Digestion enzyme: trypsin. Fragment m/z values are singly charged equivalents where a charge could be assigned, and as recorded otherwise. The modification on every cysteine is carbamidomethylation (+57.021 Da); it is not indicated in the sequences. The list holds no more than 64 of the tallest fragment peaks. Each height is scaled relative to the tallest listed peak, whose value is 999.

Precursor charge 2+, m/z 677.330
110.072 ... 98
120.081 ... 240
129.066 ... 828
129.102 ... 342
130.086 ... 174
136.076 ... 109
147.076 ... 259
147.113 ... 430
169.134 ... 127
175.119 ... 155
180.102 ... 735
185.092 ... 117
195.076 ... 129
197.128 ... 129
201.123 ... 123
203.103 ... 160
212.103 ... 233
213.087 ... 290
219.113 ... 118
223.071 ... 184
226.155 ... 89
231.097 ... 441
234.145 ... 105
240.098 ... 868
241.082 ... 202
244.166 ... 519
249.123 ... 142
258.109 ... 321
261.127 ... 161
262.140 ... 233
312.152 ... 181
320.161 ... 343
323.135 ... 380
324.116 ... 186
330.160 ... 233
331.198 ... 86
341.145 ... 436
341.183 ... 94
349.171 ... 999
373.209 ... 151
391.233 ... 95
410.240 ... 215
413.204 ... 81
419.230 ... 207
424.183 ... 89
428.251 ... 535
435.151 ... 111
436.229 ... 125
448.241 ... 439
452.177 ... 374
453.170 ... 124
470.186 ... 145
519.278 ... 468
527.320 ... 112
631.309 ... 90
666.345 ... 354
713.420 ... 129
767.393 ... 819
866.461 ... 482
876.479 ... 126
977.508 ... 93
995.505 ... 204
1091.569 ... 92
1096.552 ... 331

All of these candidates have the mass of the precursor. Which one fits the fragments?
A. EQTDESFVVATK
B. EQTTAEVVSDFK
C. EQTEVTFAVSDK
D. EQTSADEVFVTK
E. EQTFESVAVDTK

Choice C, EQTEVTFAVSDK.

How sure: 99%
Fragment matches: Imm-F = 120.081; y1-H2O = 129.102; y1-NH3 = 130.086; y1 = 147.113; internal VT = 201.123; internal TE-CO = 203.103; internal TE-H2O = 213.087; internal FA = 219.113; internal TE = 231.097; b2-H2O = 240.098; b2-NH3 = 241.082; internal TF = 249.123; b2 = 258.109; y2 = 262.140; internal TFA = 320.161; b3-H2O = 341.145; y3 = 349.171; internal VTFA = 419.230; y4 = 448.241; b4-H2O = 470.186; y5 = 519.278; y6 = 666.345; y7 = 767.393; y8 = 866.461; y9 = 995.505; y10 = 1096.552